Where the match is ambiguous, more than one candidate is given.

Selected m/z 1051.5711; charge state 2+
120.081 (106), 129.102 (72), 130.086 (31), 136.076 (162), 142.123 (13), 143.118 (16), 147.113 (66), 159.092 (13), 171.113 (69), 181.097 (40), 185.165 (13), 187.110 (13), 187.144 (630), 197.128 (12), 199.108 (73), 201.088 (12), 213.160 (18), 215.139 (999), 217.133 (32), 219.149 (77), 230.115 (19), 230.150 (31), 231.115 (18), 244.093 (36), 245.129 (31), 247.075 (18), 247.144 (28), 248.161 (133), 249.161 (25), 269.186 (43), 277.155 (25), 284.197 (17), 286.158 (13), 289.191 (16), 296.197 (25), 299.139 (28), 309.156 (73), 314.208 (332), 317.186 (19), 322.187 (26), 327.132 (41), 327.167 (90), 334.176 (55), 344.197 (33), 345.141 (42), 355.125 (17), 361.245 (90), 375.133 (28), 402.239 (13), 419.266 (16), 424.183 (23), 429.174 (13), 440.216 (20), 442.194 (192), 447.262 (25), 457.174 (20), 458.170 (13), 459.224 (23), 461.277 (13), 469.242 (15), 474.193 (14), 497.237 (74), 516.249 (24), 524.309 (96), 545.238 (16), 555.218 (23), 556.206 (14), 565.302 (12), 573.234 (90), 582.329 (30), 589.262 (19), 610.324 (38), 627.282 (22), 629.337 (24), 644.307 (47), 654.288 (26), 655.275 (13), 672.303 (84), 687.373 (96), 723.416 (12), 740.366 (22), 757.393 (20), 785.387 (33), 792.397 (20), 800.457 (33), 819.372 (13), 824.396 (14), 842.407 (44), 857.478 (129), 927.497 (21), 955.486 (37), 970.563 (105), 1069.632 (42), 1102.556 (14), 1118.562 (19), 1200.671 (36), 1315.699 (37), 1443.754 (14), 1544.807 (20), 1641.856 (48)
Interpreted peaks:
imm(F)	120.081
y1-H2O	129.102
y1-NH3	130.086
imm(Y)	136.076
LG-CO internal	143.118
y1	147.113
LG internal	171.113
PT-H2O internal	181.097
IV-CO internal	185.165
a2	187.144
b2-H2O	197.128
PT internal	199.108
IV internal	213.160
b2	215.139
FP-CO internal	217.133
VF-CO internal	219.149
TQ internal	230.115
y2-H2O	230.150
MV internal	231.115
QD internal	244.093
FP internal	245.129
DM internal	247.075
VF internal	247.144
y2	248.161
LY-CO internal	249.161
LY internal	277.155
LGL internal	284.197
b3-H2O	296.197
YY-CO internal	299.139
PTQ-H2O internal	309.156
b3	314.208
YY internal	327.132
PTQ internal	327.167
GLY internal	334.176
VFP internal	344.197
TQD internal	345.141
y3	361.245
QDM internal	375.133
LYY internal	440.216
PTQD internal	442.194
LGLY internal	447.262
b4	461.277
GLYY internal	497.237
y4	524.309
PTQDM internal	573.234
PTQDMV internal	672.303
y5	687.373
y6	800.457
y7	857.478
y8	970.563
y9	1069.632
y10	1200.671
y11	1315.699
y12	1443.754
y13	1544.807
y14	1641.856
Top hit: TIVFPTQDMVLGLYYLTK (almost certain, 99%)
Mods: none; Calculated monoisotopic mass: 2101.1170 Da; Precursor mass error: +5.1 ppm; Bond coverage: 16 of 17; Protein match: DNA-directed RNA polymerase subunit beta' (rpoC, Q73JJ8); Location: 487-504; Taxon: Treponema denticola; Neutral mass: 2101.128 Da; Stretches of unproven order: T1-I2

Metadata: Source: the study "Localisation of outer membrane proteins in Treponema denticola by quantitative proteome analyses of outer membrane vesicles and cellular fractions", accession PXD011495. Biological source: Treponema denticola ATCC 35405. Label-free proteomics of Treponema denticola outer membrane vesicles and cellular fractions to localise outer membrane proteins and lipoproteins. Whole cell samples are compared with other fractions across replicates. Sample details: strain: ATCC 35405. The proteins had been digested by trypsin. Which instrument and fragmentation? Q Exactive and HCD.